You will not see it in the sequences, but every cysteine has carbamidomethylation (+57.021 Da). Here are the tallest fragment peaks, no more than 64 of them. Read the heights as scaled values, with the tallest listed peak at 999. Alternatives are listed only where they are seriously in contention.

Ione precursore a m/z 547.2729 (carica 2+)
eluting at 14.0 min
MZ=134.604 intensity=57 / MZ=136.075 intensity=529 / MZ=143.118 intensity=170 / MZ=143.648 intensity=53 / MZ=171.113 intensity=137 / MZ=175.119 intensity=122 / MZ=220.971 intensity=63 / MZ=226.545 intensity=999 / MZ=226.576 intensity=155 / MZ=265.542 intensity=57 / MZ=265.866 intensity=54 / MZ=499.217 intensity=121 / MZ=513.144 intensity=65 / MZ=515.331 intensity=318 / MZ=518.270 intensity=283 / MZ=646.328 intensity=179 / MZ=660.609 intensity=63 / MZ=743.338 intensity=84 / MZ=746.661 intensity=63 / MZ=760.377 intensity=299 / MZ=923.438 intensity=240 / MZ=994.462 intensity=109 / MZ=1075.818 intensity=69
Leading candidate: VAYNQGNTAR [confident, 99%]
Modified residues: none
Precursor error: +0.0 ppm
Explained intensity: 50%
Bond coverage: 6 of 9
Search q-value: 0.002
Observed mass: 1092.531 Da
Cleavage: one end was not made by the enzyme
Fragment ions:
MZ=134.604 intensity=57 ion=unassigned / MZ=136.075 intensity=529 ion=immonium Y / MZ=143.118 intensity=170 ion=a2 / MZ=143.648 intensity=53 ion=unassigned / MZ=171.113 intensity=137 ion=b2 / MZ=175.119 intensity=122 ion=y1 / MZ=220.971 intensity=63 ion=unassigned / MZ=226.545 intensity=999 ion=unassigned / MZ=226.576 intensity=155 ion=unassigned / MZ=265.542 intensity=57 ion=unassigned / MZ=265.866 intensity=54 ion=unassigned / MZ=499.217 intensity=121 ion=unassigned / MZ=513.144 intensity=65 ion=unassigned / MZ=515.331 intensity=318 ion=unassigned / MZ=518.270 intensity=283 ion=y5 / MZ=646.328 intensity=179 ion=y6 / MZ=660.609 intensity=63 ion=unassigned / MZ=743.338 intensity=84 ion=y7-NH3 / MZ=746.661 intensity=63 ion=unassigned / MZ=760.377 intensity=299 ion=y7 / MZ=923.438 intensity=240 ion=y8 / MZ=994.462 intensity=109 ion=y9 / MZ=1075.818 intensity=69 ion=unassigned

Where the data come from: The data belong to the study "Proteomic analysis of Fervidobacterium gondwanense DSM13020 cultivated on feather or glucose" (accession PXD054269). Sample from Fervidobacterium gondwanense DSM 13020. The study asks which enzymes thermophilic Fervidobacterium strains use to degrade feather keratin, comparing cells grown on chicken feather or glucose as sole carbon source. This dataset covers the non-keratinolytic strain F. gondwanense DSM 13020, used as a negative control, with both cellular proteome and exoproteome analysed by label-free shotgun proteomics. Conditions of this sample: strain: DSM 13020; genome: CP126501. Proteins were digested with trypsin. Data were collected on Orbitrap Exploris 480.